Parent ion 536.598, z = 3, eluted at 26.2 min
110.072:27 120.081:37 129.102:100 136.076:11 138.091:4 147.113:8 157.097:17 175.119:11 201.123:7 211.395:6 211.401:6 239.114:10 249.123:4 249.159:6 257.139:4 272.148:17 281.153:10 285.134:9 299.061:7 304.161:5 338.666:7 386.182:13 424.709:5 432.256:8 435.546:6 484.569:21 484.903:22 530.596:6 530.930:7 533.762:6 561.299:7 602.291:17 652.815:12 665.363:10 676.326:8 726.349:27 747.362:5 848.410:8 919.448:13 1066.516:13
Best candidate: GVFTHFATADEKER
Posterior probability: 99%
Alternatives: none in contention
Mods: none | Molecular formula: C71H106N20O23 | Calculated mass: 1606.7740 Da | Share of listed intensity explained: 87% | Backbone bonds with an ion: 12 of 13 | Protein: Alanine racemase 1 (alr1, P10725) | Protein positions: 163-176 | Taxon: Bacillus subtilis | Observed mass: 1606.772 Da
Fragment matches:
ion	m/z
y1	175.119
y3	432.256
y4	561.299
y4(2+)	281.153
y5	676.326
y5(2+)	338.666
y6	747.362
y7	848.410
y7(2+)	424.709
y8	919.448
y9	1066.516
y9(2+)	533.762
y10(2+)	602.291
y11(3+)	435.546
y12(2+)	726.349
y12(3+)	484.569
b2	157.097
b12(2+)	652.815
y4-18(2+)	272.148
a2	129.102
precursor-18(3+)	530.596
internal-TH	239.114
internal-FT	249.123
internal-HF-28	257.139
internal-HF	285.134
internal-FTH	386.182
immonium H	110.072
immonium F	120.081
y12(3+) isotope	484.903
precursor-18(3+) isotope	530.930

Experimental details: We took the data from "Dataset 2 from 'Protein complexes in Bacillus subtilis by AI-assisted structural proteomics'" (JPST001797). The sample analysed here came from Bacillus subtilis subsp. subtilis str. 168. In-cell DSSO crosslinking, lysis, insoluble debris fraction, tryptic digestion, SCX enrichment/fractionation then peptide SEC; LC-MS/MS on Q Exactive HF with Ultimate 3000 UHPLC. Conditions of this sample: strain: 168; material: cell debris (insoluble fraction); treatment: in-cell crosslinking with DSSO; fraction: SCX 14. Digested with trypsin. The instrument was Q Exactive HF.